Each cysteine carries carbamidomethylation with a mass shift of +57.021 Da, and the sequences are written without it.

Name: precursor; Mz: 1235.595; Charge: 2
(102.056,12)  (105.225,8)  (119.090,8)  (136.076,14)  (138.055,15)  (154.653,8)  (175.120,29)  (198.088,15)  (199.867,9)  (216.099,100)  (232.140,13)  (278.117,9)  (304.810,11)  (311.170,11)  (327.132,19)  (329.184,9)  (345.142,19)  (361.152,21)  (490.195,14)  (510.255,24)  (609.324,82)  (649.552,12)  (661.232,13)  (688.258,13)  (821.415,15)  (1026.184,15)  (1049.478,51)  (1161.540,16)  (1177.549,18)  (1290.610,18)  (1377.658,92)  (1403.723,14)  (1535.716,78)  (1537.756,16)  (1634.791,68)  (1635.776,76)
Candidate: NTEYNTIVSASLQGGGGPDVFMGR - very high, 99%
Chemical formula: C105H164N30O37S
Share of listed intensity explained: 71%
Observed mass: 2469.175 Da
Peaks accounted for: imm E 102.056, imm Y 136.076, y1 175.120, b2-H2O 198.088, b2 216.099, y2 232.140, NTI-H2O internal 311.170, b3-H2O 327.132, NTI internal 329.184, b3 345.142, b4-H2O 490.195, y4 510.255, y5 609.324, y11 1049.478, y12 1177.549, y13 1290.610, y14 1377.658, b15 1535.716, y17 1634.791

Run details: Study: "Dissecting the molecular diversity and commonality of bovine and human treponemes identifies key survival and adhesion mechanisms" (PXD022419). Recorded for this sample: organism: Treponema sp. T19; material: cell pellet. The digesting enzyme was trypsin. Spectra from Q Exactive.